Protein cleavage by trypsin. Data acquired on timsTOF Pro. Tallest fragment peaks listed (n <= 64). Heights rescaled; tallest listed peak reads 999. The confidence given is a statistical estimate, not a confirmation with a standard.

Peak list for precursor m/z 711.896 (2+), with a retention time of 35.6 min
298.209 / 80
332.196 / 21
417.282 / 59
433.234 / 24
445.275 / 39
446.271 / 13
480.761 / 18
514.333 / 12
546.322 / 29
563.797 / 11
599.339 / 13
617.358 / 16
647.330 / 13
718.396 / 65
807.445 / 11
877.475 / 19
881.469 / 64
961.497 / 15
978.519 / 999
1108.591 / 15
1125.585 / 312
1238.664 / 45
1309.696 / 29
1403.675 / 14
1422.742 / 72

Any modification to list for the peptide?
No modification to report.

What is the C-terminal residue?
That is lysine (K).

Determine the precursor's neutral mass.
Taking the proton mass 1.00728 off the m/z and then multiplying by 2 gives 1421.777 Da.

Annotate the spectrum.
- 332.196: y3
- 433.234: y4
- 546.322: y5
- 617.358: y6
- 718.396: y7
- 881.469: y8
- 978.519: y9
- 1125.585: y10
- 1238.664: y11
- 1309.696: y12
- 298.209: b3
- 445.275: b4
- 877.475: b8
- 599.339: y6-H2O
- 961.497: y9-NH3
- 480.761: y9-H2O++
- 417.282: a4
- 647.330: internal PYTAIT

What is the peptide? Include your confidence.
IALFPYTAITANK (very strong)